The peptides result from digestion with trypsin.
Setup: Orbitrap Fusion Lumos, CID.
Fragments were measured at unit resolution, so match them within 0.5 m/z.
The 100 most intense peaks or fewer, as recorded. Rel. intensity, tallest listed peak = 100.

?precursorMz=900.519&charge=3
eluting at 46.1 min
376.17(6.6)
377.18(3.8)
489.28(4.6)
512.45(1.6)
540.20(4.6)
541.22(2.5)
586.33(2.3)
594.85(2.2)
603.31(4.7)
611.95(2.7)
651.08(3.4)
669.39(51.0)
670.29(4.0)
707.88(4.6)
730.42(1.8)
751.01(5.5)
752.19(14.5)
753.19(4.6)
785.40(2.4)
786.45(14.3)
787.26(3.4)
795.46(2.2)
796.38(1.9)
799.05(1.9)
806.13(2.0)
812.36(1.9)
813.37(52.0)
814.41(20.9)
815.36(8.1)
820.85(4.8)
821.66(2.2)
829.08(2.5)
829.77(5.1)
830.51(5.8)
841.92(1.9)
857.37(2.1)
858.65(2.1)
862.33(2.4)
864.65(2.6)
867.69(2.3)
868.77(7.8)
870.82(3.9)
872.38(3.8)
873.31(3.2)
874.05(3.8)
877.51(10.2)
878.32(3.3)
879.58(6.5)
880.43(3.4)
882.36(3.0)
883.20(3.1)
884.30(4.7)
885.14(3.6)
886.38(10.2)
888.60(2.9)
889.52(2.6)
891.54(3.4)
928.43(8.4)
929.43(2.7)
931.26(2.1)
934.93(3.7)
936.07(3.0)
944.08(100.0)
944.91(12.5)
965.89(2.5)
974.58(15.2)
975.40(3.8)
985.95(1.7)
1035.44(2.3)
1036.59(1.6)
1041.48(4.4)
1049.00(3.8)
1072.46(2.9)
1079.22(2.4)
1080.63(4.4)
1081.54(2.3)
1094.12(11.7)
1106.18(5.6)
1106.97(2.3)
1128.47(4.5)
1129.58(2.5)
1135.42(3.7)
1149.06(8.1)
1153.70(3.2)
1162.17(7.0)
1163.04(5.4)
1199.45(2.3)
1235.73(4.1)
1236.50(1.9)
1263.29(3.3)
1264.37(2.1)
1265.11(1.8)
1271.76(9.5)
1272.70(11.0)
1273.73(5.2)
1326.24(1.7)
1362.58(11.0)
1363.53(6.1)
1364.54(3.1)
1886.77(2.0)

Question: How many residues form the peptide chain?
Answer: The peptide is 17 residues long.

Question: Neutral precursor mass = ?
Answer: That works out to 2698.535 Da: (m/z − 1.00728) × 3.

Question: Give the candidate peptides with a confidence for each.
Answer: {"[TMT6plex]-FYPDK[TMT6plex]IDYASLDPLNIK[TMT6plex]": "near certain"}

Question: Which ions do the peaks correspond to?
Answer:
  376.17 y1
  489.28 y2
  540.20 b2
  603.31 y3
  669.39 b7^2+
  751.01 b8^2+
  752.19 b4
  753.19 b4 iso1
  786.45 b9^2+
  813.37 y5
  814.41 y5 iso1
  829.77 b10^2+
  877.51 b11-18^2+
  886.38 b11^2+
  928.43 y6
  929.43 y6 iso1
  944.08 b12^2+
  974.58 y13^2+
  1041.48 y7
  1049.00 b14^2+
  1080.63 y15^2+
  1106.18 b15^2+
  1128.47 y8
  1129.58 y8 iso1
  1162.17 y16^2+
  1362.58 y10
  1363.53 y10 iso1
  1886.77 b12

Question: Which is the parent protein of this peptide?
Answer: EH domain-binding protein 1-like protein 1 (EHBP1L1, Q8N3D4), residues 1079 to 1095.

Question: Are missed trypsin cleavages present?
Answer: 1, located after K5.

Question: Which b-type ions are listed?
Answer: b2, b4, b7, b8, b9, b10, b11, b12, b14 and b15.